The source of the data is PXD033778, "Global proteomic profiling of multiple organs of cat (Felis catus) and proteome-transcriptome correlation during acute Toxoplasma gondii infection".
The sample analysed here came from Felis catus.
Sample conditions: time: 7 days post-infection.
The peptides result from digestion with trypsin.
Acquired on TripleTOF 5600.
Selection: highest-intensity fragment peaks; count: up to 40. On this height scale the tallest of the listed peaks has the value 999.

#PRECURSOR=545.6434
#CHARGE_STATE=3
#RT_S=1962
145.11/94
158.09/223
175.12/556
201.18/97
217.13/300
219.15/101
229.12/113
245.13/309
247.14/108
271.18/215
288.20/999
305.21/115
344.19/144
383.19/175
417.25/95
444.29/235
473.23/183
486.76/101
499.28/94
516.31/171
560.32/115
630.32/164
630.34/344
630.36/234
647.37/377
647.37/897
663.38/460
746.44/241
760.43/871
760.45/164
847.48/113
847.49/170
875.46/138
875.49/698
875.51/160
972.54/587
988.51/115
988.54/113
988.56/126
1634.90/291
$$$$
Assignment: (+304.21)-RADVEPFVELR
Estimated probability: 0.99
PTMs: an iTRAQ 8-plex tag on the N-terminus; Calculated mass: 1633.9095 Da; Precursor mass error: -0.7 ppm; Backbone bonds with an ion: 8 of 10; Source protein: C-X-C motif chemokine (PPBP, A0ABI7X6W7); Residues: 39-49; Species: Felis catus; Precursor neutral mass: 1633.908 Da; Stretches of unproven order: R1-D3
Matched peaks:
175.12	y1
217.13	internal-PF-CO
219.15	internal-FV-CO
229.12	internal-VE
245.13	internal-PF
247.14	internal-FV
271.18	y2-NH3
288.20	y2
344.19	internal-PFV
417.25	y3
473.23	internal-VEPF
499.28	y4-NH3
516.31	y4
560.32	b7++
630.34	b3-NH3
647.37	b3
663.38	y5
746.44	b4
760.43	y6
847.49	a5
875.49	b5
972.54	b6
988.54	y8
1634.90	precursor